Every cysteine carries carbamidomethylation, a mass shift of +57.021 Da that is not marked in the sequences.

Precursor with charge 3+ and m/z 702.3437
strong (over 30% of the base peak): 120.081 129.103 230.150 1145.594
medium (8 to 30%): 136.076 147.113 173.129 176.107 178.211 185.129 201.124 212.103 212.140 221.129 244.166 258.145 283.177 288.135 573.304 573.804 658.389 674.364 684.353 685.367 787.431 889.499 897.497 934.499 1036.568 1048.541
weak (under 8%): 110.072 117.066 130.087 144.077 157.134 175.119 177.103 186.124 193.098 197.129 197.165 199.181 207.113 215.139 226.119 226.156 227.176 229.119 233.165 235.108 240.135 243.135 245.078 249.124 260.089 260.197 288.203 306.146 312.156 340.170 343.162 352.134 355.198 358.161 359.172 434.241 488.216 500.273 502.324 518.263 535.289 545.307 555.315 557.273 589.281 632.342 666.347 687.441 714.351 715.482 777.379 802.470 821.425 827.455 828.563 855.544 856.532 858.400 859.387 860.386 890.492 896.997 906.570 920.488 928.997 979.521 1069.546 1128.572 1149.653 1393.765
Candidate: unassigned
Neutral mass: 2104.009 Da

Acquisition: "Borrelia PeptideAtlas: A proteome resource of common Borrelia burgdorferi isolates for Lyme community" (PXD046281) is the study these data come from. The sample under study is from Borreliella burgdorferi. Sample conditions: run type: fraction series; strain: B31-5A4; extract: total proteome, high pH reversed-phase fractionation; fraction: fraction 14.